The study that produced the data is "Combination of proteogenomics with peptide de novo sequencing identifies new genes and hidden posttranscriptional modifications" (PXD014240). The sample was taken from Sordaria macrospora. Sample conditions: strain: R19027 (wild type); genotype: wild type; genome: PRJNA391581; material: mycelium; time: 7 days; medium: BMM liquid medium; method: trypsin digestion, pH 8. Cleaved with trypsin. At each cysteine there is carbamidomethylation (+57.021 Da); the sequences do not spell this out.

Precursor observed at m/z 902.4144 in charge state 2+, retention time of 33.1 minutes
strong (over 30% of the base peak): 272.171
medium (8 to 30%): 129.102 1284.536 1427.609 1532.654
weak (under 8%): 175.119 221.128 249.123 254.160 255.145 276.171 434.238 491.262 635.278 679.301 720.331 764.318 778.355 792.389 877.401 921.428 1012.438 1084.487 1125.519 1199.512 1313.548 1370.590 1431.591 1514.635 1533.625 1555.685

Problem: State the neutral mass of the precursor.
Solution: That works out to 1802.814 Da: (m/z − 1.00728) × 2.

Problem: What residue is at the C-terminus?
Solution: Arginine, R.

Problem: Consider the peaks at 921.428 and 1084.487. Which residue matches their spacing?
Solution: That is a gap of 163.059, so it matches tyrosine (Y) (residue mass 163.063).

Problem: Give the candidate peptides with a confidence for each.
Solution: {"TFKGGNDYEIYEDPR": 0.99}

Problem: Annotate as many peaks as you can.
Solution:
  175.119 y(1)
  221.128 a(2)
  249.123 b(2)
  254.160 y(2)-H2O
  255.145 y(2)-NH3
  272.171 y(2)
  276.171 internal-FK
  434.238 b(4)
  491.262 b(5)
  679.301 y(5)
  720.331 b(7)
  778.355 y(13) 2+
  792.389 y(6)
  921.428 y(7)
  1012.438 b(9)
  1084.487 y(8)
  1125.519 b(10)
  1199.512 y(9)
  1313.548 y(10)
  1370.590 y(11)
  1427.609 y(12)
  1514.635 b(13)-H2O
  1532.654 b(13)
  1555.685 y(13)

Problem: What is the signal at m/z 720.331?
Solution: At m/z 720.331 the ion is b(7), which denotes the first 7 residues (TFKGGND), charge 1+.

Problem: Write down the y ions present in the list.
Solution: y1, y2, y5, y6, y7, y8, y9, y10, y11, y12 and y13.

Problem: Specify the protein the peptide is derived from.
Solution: Phosphomannomutase (SMACR_00611, A0A8S8ZKK7), residues 231 to 245.

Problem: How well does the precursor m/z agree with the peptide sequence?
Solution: Error +1.7 ppm vs. calculated m/z 902.4128.